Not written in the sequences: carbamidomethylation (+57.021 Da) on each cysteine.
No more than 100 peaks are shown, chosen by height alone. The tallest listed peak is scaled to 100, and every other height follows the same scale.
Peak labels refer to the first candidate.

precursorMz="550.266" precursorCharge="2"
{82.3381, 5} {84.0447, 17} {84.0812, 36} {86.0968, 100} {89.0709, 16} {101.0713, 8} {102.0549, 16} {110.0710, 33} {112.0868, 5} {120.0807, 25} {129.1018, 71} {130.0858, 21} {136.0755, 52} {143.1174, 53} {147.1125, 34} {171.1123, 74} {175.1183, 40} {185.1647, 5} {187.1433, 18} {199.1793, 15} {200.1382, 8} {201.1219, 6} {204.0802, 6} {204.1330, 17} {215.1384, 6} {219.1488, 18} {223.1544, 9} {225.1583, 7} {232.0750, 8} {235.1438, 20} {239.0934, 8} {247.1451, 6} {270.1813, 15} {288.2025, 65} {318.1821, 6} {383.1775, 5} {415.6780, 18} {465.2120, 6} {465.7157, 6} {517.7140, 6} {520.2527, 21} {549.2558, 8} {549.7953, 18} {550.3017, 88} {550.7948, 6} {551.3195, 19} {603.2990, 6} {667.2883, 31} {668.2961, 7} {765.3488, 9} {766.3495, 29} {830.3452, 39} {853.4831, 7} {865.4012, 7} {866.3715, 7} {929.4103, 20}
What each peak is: 147.1125: y1 +K | 204.1330: y2 +G | 520.2527: y5 +GCV | 667.2883: y6 +M[Oxidation] | 830.3452: y7 +Y | 415.6780: y7++ | 929.4103: y8 +V | 465.2120: y8++ | 171.1123: b2 +VA | 270.1813: b3 +V | 129.1018: y1-H2O | 130.0858: y1-NH3 | 766.3495: y7-CH4SO | 143.1174: a2 | 84.0812: imm. K-NH3 | 136.0755: imm. Y | 465.7157: y8++ M+1 | 668.2961: y6 M+1
Possible peptides:
1. VAVYM[Oxidation]GCVGK 99%
Theoretical neutral mass: 1098.5202 Da
Share of listed intensity explained: 45%
Order not fixed by the main ion series: V1-A2, G6-V8

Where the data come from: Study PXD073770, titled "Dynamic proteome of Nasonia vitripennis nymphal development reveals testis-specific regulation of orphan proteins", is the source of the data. The sample was sourced from Nasonia vitripennis. The peptides come from proteins digested with trypsin. Data acquired on Q Exactive HF.